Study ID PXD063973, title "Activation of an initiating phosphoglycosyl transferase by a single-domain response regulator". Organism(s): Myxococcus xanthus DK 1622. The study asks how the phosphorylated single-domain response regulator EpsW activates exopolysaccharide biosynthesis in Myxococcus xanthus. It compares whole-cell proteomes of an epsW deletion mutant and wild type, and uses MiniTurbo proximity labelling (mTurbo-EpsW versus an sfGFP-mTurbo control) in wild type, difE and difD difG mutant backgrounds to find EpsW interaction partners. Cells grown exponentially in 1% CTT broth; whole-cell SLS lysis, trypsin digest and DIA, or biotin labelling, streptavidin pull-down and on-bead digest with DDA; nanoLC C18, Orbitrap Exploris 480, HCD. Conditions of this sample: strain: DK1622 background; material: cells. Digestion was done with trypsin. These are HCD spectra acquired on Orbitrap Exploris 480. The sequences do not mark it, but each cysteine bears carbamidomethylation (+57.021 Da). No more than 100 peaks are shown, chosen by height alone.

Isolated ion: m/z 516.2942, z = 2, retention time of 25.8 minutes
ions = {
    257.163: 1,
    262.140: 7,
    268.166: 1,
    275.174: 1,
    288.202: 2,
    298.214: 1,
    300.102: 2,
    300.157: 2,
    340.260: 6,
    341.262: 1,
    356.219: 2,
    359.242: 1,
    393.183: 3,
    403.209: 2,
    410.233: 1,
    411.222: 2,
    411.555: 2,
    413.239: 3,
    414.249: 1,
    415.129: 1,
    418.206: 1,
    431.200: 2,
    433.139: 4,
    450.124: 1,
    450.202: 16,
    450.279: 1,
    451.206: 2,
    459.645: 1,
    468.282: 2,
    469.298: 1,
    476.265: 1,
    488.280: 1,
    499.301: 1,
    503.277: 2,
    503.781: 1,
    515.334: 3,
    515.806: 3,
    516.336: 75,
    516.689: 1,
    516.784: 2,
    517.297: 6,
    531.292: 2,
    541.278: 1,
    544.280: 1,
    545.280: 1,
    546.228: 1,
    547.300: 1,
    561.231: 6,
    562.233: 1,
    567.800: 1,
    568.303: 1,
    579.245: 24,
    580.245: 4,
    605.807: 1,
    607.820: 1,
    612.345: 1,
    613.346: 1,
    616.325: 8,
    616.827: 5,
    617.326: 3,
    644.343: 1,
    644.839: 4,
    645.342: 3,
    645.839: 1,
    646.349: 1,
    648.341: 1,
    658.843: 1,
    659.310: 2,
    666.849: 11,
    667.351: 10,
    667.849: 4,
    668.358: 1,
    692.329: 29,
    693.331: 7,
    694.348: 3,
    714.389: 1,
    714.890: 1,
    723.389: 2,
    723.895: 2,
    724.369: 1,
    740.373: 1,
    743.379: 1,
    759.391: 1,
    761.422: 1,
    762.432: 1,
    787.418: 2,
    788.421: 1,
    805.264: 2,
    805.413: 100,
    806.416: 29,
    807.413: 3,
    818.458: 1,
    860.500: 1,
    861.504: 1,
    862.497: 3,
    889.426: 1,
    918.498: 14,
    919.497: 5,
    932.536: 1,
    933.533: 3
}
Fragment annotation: y2 +DK 262.140 | y3 +M 393.183 | y4 +G 450.202 | y5 +E 579.245 | y6 +I 692.329 | y7 +L 805.413 | y7 2+ 403.209 | y8 +I 918.498 | b3 +IIL 340.260 | y5-H2O 561.231 | internal-IEG 300.157 | internal-LIE 356.219 | internal-LIEG 413.239 | internal-IEGM 431.200 | internal-EGMD 433.139 | b3 M+1 341.262 | y4 M+1 451.206 | y5-H2O M+1 562.233 | y5 M+1 580.245 | y6 M+1 693.331 | y7 M+1 806.416 | y7 M+2 807.413 | y8 M+1 919.497
Top hit: IILIEGMDK [99%]
Formula: C46H82N10O14S
Calculated monoisotopic mass: 1030.5733 Da
Mass error: +0.6 ppm
Bonds covered: 7 of 8
Protein match: NADH:ubiquinone reductase (non-electrogenic) (MXAN_1442, Q1DCC4)
Neutral mass: 1030.574 Da
Residues whose order the peaks leave open: D8-K9